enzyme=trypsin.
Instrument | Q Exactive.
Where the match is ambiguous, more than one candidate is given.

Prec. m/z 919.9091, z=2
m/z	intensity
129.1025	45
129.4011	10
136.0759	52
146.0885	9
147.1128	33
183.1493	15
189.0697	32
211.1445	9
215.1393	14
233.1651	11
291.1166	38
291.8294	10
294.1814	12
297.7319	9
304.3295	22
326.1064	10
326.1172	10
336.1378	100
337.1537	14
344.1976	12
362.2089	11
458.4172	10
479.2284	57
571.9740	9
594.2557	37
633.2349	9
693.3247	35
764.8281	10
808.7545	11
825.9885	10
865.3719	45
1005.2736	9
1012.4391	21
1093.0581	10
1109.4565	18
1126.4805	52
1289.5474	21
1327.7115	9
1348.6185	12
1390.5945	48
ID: GMFLTYNFGDVDAACSK
Reliability: confident, 99%
Modifications: none; Elemental formula: C81H119N19O26S2; Calculated monoisotopic mass: 1837.8015 Da; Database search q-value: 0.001; Order not fixed by the main ion series: G1-M2, G9-D10, C15-S16
Explained peaks:
129.1025	45	y1-H2O
129.4011	10	?
136.0759	52	immonium Y
146.0885	9	?
147.1128	33	y1
183.1493	15	?
189.0697	32	b2
211.1445	9	?
215.1393	14	LT internal
233.1651	11	?
291.1166	38	?
291.8294	10	?
294.1814	12	?
297.7319	9	?
304.3295	22	?
326.1064	10	?
326.1172	10	?
336.1378	100	b3
337.1537	14	y3
344.1976	12	FLT-H2O internal
362.2089	11	FLT internal
458.4172	10	?
479.2284	57	y5
571.9740	9	?
594.2557	37	y6
633.2349	9	?
693.3247	35	y7
764.8281	10	?
808.7545	11	?
825.9885	10	?
865.3719	45	y9
1005.2736	9	?
1012.4391	21	y10
1093.0581	10	?
1109.4565	18	y11-NH3
1126.4805	52	y11
1289.5474	21	y12
1327.7115	9	?
1348.6185	12	?
1390.5945	48	y13